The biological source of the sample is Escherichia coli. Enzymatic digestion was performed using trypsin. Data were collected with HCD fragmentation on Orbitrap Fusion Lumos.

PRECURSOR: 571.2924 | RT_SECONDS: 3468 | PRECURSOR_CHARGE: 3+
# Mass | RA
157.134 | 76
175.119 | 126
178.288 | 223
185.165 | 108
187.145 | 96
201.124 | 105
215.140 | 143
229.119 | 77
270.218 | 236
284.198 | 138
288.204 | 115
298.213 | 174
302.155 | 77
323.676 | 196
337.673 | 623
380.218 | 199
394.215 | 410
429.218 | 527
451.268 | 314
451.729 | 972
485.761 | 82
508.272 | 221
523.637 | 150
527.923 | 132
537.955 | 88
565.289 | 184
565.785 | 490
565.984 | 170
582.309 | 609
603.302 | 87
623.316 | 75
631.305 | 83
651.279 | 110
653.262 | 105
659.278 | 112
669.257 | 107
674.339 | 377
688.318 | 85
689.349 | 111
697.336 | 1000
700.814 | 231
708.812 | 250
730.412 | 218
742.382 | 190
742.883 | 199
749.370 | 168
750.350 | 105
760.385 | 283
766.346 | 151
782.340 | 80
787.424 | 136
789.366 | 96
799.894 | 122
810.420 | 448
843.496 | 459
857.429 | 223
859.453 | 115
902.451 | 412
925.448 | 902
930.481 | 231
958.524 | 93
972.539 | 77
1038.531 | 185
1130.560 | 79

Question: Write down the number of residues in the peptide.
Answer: Peptide length = 14 residues.

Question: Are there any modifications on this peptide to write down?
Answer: No, none.

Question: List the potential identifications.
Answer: ITHHNALDLDMYLR (firm, 99%)

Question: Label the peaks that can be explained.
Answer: y1 = 175.119 | y2 = 288.204 | y3 = 451.268 | y4 = 582.309 | y5 = 697.336 | y6 = 810.420 | y7 = 925.448 | y8 = 1038.531 | y12^2 = 749.370 | y13^2 = 799.894 | b2 = 215.140 | b5 = 603.302 | b5^2 = 302.155 | b6 = 674.339 | b6^2 = 337.673 | b7 = 787.424 | b7^2 = 394.215 | b8 = 902.451 | b8^2 = 451.729 | b9^2 = 508.272 | b10 = 1130.560 | b10^2 = 565.785 | b11^2 = 631.305 | a2 = 187.145 | precursor-H2O^3 = 565.289 | internal LD-CO = 201.124 | internal LD = 229.119

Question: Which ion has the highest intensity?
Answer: The peak at m/z 697.336 is y5: the last 5 residues (DMYLR), charge 1+.

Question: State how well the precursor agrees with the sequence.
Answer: That is an error of +2.4 ppm, since the calculated m/z is 571.2910.

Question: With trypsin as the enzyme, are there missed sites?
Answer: Count: 0.